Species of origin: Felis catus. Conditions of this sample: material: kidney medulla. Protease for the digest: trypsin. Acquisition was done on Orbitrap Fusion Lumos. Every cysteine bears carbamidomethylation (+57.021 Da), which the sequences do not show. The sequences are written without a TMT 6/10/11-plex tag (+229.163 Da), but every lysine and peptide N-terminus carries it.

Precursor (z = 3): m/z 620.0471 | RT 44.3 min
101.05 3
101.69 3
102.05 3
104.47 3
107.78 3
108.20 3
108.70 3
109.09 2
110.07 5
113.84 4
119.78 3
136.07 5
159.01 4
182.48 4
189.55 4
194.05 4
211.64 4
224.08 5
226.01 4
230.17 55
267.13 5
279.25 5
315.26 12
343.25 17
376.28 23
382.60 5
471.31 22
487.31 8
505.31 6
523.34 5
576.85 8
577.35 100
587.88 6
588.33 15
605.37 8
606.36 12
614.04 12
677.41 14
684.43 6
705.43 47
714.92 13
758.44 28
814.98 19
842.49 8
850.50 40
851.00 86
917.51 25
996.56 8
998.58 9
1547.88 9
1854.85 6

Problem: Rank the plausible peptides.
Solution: LSGPKPDVTEK (high, 99%)

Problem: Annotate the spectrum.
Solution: y_1 (376.28), y_2 (505.31), y_3 (606.36), y_4 (705.43), y_6 (917.51), y_9^2+ (714.92), y_10^2+ (758.44), b_1 (343.25), b_3 (487.31), b_5^2+ (471.31), b_7^2+ (577.35), b_9^2+ (677.41), a_1 (315.26), precursor-H2O^3+ (614.04), immonium E (102.05), whole tag (230.17)